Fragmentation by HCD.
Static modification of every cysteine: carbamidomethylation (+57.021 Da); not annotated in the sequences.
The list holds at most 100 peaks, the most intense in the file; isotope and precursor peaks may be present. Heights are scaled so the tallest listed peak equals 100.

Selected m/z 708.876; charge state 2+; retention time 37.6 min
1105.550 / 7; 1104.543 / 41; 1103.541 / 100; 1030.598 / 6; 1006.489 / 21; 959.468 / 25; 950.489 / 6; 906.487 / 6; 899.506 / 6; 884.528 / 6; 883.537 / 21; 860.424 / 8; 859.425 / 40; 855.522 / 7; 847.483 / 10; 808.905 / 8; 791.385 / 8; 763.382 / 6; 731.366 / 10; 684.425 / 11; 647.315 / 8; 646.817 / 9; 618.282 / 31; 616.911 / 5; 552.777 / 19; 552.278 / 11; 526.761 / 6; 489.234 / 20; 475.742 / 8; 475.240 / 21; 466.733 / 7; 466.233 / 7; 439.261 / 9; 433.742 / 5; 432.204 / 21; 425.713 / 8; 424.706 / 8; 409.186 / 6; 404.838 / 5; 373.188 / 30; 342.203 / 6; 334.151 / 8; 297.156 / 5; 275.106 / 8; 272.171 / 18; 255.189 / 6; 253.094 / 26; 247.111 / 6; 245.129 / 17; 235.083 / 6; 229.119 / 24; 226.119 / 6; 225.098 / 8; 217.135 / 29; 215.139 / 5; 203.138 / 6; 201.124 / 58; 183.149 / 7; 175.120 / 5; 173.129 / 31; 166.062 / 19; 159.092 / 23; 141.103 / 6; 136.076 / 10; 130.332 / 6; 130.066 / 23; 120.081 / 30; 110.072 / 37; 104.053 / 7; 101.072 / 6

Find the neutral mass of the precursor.
Neutral mass: 1415.737 Da; formula: (m/z − 1.00728) × 2.

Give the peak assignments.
{"175.120": "y1", "272.171": "y2", "432.204": "y3", "618.282": "y4", "731.366": "y5", "859.425": "y6", "1006.489": "y7", "1103.541": "y8", "552.278": "y8^2", "201.124": "b2", "173.129": "a2", "217.135": "int(PF-CO)", "245.129": "int(PF)", "373.188": "int(PFQ)", "101.072": "immonium Q", "120.081": "immonium F", "159.092": "immonium W", "860.424": "y6 13C", "1104.543": "y8 13C", "1105.550": "y8 13C2"}

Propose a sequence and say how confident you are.
SLLPFQLWCPR
Estimated confidence: confident

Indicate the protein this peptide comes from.
F-box only protein 46 (FBXO46, Q6PJ61), residues 5 to 15.

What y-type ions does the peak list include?
y1, y2, y3, y4, y5, y6, y7 and y8.

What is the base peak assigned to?
m/z 1103.541, ion y8, the last 8 residues (PFQLWCPR), charge 1+.